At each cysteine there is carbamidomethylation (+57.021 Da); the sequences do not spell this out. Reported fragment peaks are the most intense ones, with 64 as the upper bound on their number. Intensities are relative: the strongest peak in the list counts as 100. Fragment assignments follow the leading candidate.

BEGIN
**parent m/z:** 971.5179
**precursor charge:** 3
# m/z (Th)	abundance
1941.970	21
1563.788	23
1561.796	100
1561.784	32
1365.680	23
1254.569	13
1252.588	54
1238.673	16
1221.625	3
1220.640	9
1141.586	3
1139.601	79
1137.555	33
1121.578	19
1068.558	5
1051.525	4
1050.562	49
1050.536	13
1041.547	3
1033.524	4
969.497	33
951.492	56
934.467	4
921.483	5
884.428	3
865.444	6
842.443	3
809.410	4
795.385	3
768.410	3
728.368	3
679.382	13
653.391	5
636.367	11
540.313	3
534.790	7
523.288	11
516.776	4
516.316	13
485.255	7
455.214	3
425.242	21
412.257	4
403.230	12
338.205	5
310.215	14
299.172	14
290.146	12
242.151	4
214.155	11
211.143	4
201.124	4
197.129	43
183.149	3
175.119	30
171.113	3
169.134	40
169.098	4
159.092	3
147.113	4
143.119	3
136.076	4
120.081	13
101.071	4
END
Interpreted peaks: 175.119 y1; 290.146 y2; 403.230 y3; 516.316 y4; 679.382 y5; 921.483 y7; 1050.536 y8; 1137.555 y9; 1252.588 y10; 1365.680 y11; 1561.784 y13; 242.151 b2; 412.257 b4; 540.313 b5; 653.391 b6; 768.410 b7; 969.497 b10; 1068.558 b11; 1139.601 b12; 1238.673 b13; 338.205 b3-NH3; 523.288 b5-NH3; 636.367 b6-NH3; 865.444 b9-NH3; 951.492 b10-H2O; 1050.562 b11-H2O; 1051.525 b11-NH3; 1121.578 b12-H2O; 1220.640 b13-H2O; 1221.625 b13-NH3; 101.071 a1; 214.155 a2; 143.119 LG-CO internal; 169.134 PV-CO internal; 171.113 LG internal; 183.149 LP-CO internal; 197.129 PV internal; 211.143 LP internal; 299.172 LGQ internal; 310.215 VLP internal; 425.242 PVID internal; 136.076 immonium Y
Peptide: QILGQLDGGSVAVLPVIDST[Formyl]NQYLLDR (confidence 85%); QILGQLDGGSVAVLPVIDS[Formyl]TNQYLLDR (confidence 5%)
The fragments leave the site open.
Formula: C128H210N34O43 | Error: +0.9 ppm | Matched intensity: 76% | Bonds covered: 20 of 26 | Source protein: Bifunctional ligase/repressor BirA (birA, P06709) | Protein positions: 71-97 | Taxon: Escherichia coli

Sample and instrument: The biological material was derived from Trypanosoma brucei. Sample details: material: cells; time: bloodstream form. Proteins were subjected to digestion with trypsin. Acquisition instrument: Q Exactive. Charge deconvolution was applied to those fragments whose charge was readable.